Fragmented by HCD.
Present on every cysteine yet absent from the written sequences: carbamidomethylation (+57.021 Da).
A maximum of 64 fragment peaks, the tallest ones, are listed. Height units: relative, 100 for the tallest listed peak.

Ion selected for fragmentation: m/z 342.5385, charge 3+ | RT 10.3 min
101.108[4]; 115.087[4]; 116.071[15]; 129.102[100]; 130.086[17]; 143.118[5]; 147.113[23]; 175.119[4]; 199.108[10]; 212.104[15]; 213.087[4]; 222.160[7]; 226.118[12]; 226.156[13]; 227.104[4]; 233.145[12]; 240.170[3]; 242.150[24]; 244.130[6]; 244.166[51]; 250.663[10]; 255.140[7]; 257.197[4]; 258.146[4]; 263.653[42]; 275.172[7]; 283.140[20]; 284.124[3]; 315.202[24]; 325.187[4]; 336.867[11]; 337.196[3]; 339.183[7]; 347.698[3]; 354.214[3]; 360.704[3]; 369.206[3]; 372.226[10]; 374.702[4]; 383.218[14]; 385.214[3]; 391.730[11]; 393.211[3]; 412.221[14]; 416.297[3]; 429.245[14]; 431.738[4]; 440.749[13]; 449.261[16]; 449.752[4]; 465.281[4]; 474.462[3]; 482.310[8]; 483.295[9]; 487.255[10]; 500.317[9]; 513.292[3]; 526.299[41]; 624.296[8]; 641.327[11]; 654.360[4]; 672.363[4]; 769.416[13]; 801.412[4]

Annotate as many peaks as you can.
101.108: a1 | 129.102: b2++ | 130.086: y1-NH3 | 147.113: y1 | 212.104: internal-PN | 213.087: internal-DP | 226.156: y2-H2O | 240.170: b2-NH3 | 242.150: b4-NH3++ | 244.130: internal-KD | 244.166: y2 | 250.663: b4++ | 255.140: y5-NH3++ | 257.197: b2 | 263.653: y5++ | 283.140: internal-PNA | 315.202: y3 | 336.867: parent-NH3+++ | 347.698: b6-NH3++ | 372.226: internal-KKD | 383.218: b7-NH3++ | 385.214: y7++ | 391.730: b7++ | 412.221: y4-NH3 | 429.245: y4 | 440.749: y8-NH3++ | 449.261: y8++ | 482.310: b4-H2O | 483.295: b4-NH3 | 500.317: b4 | 526.299: y5 | 624.296: y6-NH3 | 641.327: y6 | 769.416: y7

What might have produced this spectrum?
KKKDPNAPK
Reliability: strong

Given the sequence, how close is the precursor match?
A theoretical m/z of 342.5416 puts the error at -9.0 ppm.

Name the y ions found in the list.
y1, y2, y3, y4, y5, y6, y7 and y8.